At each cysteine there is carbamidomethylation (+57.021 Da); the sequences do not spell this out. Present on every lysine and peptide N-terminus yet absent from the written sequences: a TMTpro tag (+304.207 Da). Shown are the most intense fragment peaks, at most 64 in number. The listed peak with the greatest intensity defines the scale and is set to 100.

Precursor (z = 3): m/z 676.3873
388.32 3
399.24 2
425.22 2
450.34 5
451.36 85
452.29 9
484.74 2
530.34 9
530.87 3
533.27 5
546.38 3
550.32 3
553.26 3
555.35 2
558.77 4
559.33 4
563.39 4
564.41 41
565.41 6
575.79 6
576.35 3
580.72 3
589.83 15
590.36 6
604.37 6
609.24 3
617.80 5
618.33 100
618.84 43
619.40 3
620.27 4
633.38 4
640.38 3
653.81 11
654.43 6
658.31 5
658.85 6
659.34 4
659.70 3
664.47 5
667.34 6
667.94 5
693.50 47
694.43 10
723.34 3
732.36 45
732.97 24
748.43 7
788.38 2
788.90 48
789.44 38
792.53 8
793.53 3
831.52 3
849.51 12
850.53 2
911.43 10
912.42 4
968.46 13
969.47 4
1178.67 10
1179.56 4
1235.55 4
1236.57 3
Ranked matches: {"AAWDYGPLGVELK": "high"}
Theoretical neutral mass: 2026.1385 Da
Precursor mass error: +0.8 ppm
Intensity explained: 69%
Bond coverage: 10 of 12
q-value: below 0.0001
Residues whose order the peaks leave open: A1-W3
Explained peaks:
- y1, 451.36
- y1+i, 452.29
- b6^2, 484.74
- y7^2, 530.34
- b7^2, 533.27
- y2-H2O, 546.38
- y2, 564.41
- y2+i, 565.41
- b8^2, 589.83
- b9^2, 618.33
- b3, 633.38
- y9^2, 640.38
- b10^2, 667.94
- y3, 693.50
- y3+i, 694.43
- b11^2, 732.36
- b4, 748.43
- b12^2, 788.90
- y4, 792.53
- y4+i, 793.53
- y5-H2O, 831.52
- y5, 849.51
- y5+i, 850.53
- b5, 911.43
- b5+i, 912.42
- b6, 968.46
- b6+i, 969.47
- b8, 1178.67
- b8+i, 1179.56
- b9, 1235.55
- b9+i, 1236.57

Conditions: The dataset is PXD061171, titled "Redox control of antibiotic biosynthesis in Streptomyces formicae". Sample source (organism): Streptomyces formicae. Conditions of this sample: material: whole-cell biomass; medium: SFM agar; time: 5 days growth. Proteolysis was carried out with trypsin. MS/MS on Orbitrap Eclipse, fragmentation by CID. Fragment masses are of low resolution, good to about 0.5 m/z.